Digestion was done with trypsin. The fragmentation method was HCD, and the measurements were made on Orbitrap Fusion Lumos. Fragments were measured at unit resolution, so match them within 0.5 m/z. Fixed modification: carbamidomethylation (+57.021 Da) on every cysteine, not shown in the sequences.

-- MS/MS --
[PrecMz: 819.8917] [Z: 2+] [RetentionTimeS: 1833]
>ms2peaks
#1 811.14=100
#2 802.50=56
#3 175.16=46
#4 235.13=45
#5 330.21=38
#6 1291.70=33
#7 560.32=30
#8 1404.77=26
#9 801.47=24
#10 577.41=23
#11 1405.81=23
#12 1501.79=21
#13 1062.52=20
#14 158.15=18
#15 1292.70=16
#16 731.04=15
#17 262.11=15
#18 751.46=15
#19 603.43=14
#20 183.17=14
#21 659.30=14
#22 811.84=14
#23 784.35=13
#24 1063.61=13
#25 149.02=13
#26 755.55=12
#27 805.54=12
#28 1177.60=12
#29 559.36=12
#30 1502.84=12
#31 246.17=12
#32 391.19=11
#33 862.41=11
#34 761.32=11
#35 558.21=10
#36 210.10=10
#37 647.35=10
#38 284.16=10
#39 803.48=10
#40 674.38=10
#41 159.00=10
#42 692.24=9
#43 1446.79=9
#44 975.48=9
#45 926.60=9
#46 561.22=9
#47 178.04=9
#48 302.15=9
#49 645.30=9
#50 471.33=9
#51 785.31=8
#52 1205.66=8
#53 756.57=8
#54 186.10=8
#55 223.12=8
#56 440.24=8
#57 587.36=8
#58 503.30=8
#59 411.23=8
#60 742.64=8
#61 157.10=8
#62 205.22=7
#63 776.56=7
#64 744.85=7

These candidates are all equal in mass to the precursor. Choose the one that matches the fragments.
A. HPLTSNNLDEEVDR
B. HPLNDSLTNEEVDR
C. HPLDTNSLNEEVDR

B - HPLNDSLTNEEVDR.

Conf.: 99%
What each peak is: prec-H2O++ (811.14), y1 (175.16), b2 (235.13), b3-H2O (330.21), y11 (1291.70), b5-NH3 (560.32), y12 (1404.77), b5 (577.41), y12 M+1 (1405.81), y13 (1501.79), y9 (1062.52), y1-NH3 (158.15), y11 M+1 (1292.70), y13++ (751.46), y9 M+1 (1063.61), y10 (1177.60), b5-H2O (559.36), y13 M+1 (1502.84), y7 (862.41), y6 (761.32), y5 or b6-NH3 (647.35), b13-H2O (1446.79), y8 or b9-NH3 (975.48), b5-NH3 M+1 (561.22), y13-H2O++ (742.64), y1-H2O (157.10)